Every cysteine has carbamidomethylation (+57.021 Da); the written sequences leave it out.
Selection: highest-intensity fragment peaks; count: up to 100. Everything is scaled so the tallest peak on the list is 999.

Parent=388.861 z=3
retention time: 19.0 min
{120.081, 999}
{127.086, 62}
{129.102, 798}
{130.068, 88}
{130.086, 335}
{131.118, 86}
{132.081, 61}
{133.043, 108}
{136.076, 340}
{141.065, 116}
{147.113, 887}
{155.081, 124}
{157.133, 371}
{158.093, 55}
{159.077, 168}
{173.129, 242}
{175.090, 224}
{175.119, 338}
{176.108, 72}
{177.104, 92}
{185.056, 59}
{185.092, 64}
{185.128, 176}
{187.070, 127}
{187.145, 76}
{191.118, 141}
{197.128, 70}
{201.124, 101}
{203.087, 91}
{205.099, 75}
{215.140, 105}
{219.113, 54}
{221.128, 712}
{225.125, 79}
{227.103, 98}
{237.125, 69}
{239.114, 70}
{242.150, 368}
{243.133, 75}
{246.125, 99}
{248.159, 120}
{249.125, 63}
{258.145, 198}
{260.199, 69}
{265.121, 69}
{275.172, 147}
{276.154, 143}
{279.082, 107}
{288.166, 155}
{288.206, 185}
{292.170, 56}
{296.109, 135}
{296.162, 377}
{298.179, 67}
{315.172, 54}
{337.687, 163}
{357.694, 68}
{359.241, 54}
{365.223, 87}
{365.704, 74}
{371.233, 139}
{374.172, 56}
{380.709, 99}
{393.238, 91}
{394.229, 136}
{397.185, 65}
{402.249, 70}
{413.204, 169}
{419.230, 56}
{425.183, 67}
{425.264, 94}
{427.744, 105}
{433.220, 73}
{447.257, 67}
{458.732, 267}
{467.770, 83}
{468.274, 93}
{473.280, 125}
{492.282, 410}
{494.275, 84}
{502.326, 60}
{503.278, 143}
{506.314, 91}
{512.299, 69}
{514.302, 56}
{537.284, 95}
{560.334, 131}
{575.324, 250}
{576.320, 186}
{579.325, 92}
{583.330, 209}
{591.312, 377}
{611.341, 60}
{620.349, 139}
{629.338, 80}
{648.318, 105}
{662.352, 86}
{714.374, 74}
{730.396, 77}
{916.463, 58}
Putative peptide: TFGETHPFTK (confidence 99%)
Formula: C54H77N13O16
Bonds covered: 6 of 9
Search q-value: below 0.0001
Species: Homo sapiens
Labelled peaks: 120.081 [immonium F]; 129.102 [y1-H2O+]; 130.086 [y1-NH3+]; 147.113 [y1+]; 221.128 [a2+]; 248.159 [y2+]; 249.125 [b2+]; 315.172 [y5++]; 365.704 [y6++]; 458.732 [y8++]; 492.282 [y4+]; 611.341 [y5-H2O+]; 629.338 [y5+]; 730.396 [y6+]; 916.463 [y8+]
Likely also present: CYEMASHLR/3 at m/z 389.51, with 175.119 [y1+]; 288.206 [y2+]; 425.264 [y3+]; 512.299 [y4+]; 583.330 [y5+]; 714.374 [y6+]

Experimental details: This sample is of Homo sapiens origin. Recorded for this sample: strain: MDA-MB-231; material: cells; health: breast adenocarcinoma; medium: DMEM with 10% fetal bovine serum. The protease used was trypsin. Instrument and fragmentation method: Orbitrap Exploris 240, HCD.